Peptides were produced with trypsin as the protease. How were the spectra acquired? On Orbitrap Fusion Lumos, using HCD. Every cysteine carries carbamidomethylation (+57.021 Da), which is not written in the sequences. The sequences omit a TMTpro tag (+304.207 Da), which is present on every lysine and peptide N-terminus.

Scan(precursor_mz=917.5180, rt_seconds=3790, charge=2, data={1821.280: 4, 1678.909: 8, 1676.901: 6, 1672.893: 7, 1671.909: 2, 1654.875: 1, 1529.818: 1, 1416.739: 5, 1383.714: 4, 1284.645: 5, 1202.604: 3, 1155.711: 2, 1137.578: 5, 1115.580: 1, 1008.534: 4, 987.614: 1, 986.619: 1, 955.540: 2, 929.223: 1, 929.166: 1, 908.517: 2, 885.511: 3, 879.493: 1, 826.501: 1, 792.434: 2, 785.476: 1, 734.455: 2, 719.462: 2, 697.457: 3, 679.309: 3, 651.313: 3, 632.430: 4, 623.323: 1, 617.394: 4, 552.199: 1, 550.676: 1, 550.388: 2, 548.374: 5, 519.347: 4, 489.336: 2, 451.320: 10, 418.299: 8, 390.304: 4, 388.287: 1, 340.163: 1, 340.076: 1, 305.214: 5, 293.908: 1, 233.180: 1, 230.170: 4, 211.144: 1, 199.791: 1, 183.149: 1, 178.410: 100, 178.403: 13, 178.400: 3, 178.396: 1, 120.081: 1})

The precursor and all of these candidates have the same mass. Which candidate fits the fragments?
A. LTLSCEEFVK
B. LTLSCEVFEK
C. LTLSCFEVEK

Option A. Matching the b and y ions to the spectrum gives 17 for A, 13 for B and 11 for C.

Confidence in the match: confident
Ion assignments: imm(F) (120.081), tag ion (305.214), a(1) (390.304), b(1) (418.299), y(1) (451.320), b(2) (519.347), y(2) (550.388), b(3) (632.430), y(3) (697.457), b(4) (719.462), y(4) (826.501), b(5) (879.493), parent-H2O^2+ (908.517), y(5) (955.540), b(6) (1008.534), y(6) (1115.580), b(7) (1137.578), y(7) (1202.604), b(8) (1284.645), b(9) (1383.714), y(9) (1416.739)